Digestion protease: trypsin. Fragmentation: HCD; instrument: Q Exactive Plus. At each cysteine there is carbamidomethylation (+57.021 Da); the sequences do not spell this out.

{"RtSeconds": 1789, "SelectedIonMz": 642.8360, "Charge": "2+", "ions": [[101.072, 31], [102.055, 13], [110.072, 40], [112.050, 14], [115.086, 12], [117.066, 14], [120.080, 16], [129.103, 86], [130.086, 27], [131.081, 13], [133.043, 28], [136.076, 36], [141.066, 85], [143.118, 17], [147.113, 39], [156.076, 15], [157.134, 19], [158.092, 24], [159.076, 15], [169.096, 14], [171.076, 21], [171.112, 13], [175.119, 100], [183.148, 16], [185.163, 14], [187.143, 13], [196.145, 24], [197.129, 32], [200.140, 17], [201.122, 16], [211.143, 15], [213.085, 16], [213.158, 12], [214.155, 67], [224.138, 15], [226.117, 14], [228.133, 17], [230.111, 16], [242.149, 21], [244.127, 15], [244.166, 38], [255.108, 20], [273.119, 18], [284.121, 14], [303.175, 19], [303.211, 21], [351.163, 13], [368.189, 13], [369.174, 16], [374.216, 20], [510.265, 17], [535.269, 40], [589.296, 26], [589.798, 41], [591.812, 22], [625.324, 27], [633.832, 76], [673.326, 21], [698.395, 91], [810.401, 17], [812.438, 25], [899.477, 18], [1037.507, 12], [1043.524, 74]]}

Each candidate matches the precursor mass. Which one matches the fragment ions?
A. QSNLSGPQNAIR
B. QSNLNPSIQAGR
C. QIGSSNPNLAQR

Pick C, QIGSSNPNLAQR.

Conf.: very high, 99%
Interpreted peaks:
175.119	y1
698.395	y6
633.832	precursor-H2O++
1043.524	y10
214.155	a2
101.072	a1
812.438	y7
158.092	y1-NH3
242.149	b2
374.216	y3
303.175	y2
899.477	y8
369.174	b4-NH3
224.138	b2-H2O
368.189	b4-H2O